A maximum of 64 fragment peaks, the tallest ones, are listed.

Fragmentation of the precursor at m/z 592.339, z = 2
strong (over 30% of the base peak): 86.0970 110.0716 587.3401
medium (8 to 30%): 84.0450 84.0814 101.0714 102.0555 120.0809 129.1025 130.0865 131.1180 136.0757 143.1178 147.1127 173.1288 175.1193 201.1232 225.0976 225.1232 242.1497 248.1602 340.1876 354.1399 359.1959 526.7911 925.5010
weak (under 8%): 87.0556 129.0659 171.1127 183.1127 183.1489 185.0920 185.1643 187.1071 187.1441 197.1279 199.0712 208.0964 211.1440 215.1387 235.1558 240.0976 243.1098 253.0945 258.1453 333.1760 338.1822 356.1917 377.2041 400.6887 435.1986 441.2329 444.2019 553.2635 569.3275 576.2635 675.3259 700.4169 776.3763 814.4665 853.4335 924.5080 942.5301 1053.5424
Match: IQQNLPLETK (confidence 0.99)
PTMs: none
Share of listed intensity explained: 58%
Cleavages seen: 7 of 9
Order taken from the database: I1-Q2, P6-L7
Annotated peaks: Imm-E-H2O at 84.0450; Imm-K-NH3 at 84.0814; Imm-L/I at 86.0970; Imm-N at 87.0556; Imm-Q at 101.0714; Imm-E at 102.0555; y1-H2O at 129.1025; y1-NH3 at 130.0865; y1 at 147.1127; internal LP-CO at 183.1489; internal LP at 211.1440; b2-NH3 at 225.1232; b2 at 242.1497; internal QN at 243.1098; y2 at 248.1602; internal PLE at 340.1876; internal QNL at 356.1917; y3-H2O at 359.1959; y3 at 377.2041; internal PLET at 441.2329; y9-H2O^2 at 526.7911; y5-H2O at 569.3275; y5 at 587.3401; y6 at 700.4169; y7 at 814.4665; y8-H2O at 924.5080; y8-NH3 at 925.5010; y8 at 942.5301

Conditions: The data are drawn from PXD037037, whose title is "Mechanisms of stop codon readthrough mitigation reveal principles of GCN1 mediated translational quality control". Species in the dataset: Caenorhabditis elegans and Homo sapiens. The digesting enzyme was trypsin. Which instrument and fragmentation? Q Exactive HF and HCD.